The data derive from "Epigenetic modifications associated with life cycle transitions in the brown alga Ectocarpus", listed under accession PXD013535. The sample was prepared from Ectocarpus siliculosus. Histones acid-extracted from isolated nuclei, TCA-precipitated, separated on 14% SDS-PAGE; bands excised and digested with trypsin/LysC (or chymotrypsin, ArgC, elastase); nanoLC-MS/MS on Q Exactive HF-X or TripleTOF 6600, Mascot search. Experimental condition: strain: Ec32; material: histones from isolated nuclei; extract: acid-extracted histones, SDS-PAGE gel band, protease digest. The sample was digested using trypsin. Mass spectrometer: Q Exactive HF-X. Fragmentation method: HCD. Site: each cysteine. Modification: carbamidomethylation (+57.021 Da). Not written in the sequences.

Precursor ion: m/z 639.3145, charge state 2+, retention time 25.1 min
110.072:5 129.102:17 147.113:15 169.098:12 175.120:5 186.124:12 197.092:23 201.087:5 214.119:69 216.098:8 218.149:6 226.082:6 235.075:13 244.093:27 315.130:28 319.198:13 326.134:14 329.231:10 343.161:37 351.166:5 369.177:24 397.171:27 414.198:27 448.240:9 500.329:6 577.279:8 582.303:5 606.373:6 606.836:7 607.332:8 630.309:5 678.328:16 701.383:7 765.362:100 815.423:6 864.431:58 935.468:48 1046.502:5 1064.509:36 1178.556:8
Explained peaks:
y1 +K 147.11
y2 +A 218.15
y3 +T 319.20
y4 +E 448.24
y5 +E 577.28
y6 +T 678.33
y7 +S 765.36
y8 +V 864.43
y9 +A 935.47
y10 +E 1064.51
y11 +N 1178.56
b2 +VN 214.12
b3 +E 343.16
b4 +A 414.20
y1-H2O 129.10
y10-H2O 1046.50
b2-NH3 197.09
b3-NH3 326.13
b4-NH3 397.17
a2 186.12
precursor-H2O^2 630.31
internal-EA 201.09
internal-NE-CO 216.10
internal-NE-H2O 226.08
internal-NE 244.09
internal-NEA 315.13
Leading candidate: VNEAVSTEETAK, 0.99
Chemical formula: C52H88N14O23
Theoretical neutral mass: 1276.6147 Da
Bond coverage: 11 of 11
From protein: Similar to chromatin modifying protein 2B (Esi_0024_0101, D8LJ70)
Location: 111-122
Order not shown by the fragments: none